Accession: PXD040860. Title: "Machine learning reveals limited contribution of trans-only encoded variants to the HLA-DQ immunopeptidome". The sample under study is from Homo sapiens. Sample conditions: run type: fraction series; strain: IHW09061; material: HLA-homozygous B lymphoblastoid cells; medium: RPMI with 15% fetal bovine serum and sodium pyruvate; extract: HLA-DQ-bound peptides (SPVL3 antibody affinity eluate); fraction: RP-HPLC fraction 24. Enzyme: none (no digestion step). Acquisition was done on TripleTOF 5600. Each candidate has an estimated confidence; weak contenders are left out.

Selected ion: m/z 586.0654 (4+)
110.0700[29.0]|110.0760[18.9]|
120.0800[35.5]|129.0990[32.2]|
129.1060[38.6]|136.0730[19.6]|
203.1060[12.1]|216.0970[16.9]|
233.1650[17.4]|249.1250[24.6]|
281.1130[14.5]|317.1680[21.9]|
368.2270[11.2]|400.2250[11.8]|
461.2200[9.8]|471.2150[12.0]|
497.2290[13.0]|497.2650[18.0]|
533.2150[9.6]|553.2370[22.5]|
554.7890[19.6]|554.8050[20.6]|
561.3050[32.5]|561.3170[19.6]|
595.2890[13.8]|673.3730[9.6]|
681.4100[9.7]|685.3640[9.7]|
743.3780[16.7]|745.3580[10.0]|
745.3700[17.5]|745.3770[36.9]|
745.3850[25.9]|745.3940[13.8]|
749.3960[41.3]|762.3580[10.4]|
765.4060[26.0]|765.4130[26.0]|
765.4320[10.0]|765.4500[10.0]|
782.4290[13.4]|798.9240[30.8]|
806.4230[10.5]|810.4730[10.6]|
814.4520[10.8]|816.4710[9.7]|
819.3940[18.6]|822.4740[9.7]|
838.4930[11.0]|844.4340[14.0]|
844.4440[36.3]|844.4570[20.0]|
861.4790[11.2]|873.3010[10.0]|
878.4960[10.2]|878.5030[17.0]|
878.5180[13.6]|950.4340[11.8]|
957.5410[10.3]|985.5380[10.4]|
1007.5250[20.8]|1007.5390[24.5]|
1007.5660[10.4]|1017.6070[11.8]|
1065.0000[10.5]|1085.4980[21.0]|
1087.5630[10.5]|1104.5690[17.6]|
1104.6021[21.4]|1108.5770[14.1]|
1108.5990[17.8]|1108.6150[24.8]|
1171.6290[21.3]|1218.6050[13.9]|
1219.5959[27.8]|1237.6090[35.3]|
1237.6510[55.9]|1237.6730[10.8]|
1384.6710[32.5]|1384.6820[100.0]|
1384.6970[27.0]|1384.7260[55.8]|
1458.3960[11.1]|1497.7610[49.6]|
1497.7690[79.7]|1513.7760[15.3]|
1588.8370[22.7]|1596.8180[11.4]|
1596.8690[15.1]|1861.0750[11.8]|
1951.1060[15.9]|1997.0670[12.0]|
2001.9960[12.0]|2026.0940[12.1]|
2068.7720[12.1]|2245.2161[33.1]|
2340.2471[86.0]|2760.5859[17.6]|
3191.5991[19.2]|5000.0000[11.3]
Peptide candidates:
* KKSGESQVLFETEISRKLFD [highly likely]
Monoisotopic mass: 2340.2325 Da; Precursor mass error: -0.0 ppm; Explained intensity: 23%; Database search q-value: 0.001; Taxon: Homo sapiens; Measured neutral mass: 2340.232 Da; Residues the ladder does not order: K1-Q7, S15-L18, F19-D20
Peak labels: 120.0800 [F immonium], 281.1130 [y2], 554.8050 [y9 2+], 745.3850 [b7], 749.3960 [y12 2+], 765.4320 [y6], 798.9240 [y13 2+], 844.4570 [b8], 861.4790 [y7-NH3], 878.5030 [y7], 957.5410 [b9], 1007.5390 [y8], 1087.5630 [b10-NH3], 1104.6021 [b10], 1108.5990 [y9], 1237.6510 [y10], 1384.6970 [y11], 1497.7690 [y12], 1596.8690 [y13]